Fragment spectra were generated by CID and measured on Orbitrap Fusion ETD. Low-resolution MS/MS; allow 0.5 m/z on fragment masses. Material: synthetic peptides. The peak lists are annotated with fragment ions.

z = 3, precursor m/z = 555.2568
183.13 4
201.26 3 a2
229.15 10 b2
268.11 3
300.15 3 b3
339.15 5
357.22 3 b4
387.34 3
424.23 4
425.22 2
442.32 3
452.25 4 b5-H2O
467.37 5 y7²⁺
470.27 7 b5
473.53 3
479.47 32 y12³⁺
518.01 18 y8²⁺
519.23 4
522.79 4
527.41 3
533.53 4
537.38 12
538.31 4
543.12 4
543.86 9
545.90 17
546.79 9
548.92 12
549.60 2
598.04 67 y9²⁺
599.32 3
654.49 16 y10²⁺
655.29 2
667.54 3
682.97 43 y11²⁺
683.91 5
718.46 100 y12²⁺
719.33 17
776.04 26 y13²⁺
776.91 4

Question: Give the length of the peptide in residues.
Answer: Residues: 14.

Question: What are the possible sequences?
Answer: LDAGLC(cam)TC(cam)PREESR [99%]

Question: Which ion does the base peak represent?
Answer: The peak at m/z 718.46 belongs to y12²⁺, i.e. the last 12 residues (AGLCTCPREESR), charge 2+.